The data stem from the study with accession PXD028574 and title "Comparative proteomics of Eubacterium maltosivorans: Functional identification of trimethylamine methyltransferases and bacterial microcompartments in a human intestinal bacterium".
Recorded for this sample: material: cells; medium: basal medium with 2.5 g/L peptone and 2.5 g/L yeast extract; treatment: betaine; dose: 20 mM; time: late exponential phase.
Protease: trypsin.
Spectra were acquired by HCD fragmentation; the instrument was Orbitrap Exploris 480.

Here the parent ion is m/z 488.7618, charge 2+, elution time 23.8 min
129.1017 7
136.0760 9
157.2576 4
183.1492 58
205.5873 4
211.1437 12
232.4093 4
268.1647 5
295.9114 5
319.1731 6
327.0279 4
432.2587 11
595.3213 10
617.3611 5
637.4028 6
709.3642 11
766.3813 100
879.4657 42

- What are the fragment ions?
  y3 +SGR at 319.1731, y4 +L at 432.2587, y5 +Y at 595.3213, y6 +N at 709.3642, y7 +G at 766.3813, y8 +L at 879.4657, b2 +PL at 211.1437, b3 +G at 268.1647, a2 at 183.1492, immonium Y at 136.0760

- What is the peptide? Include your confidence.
  PLGNYLSGR
How sure: confident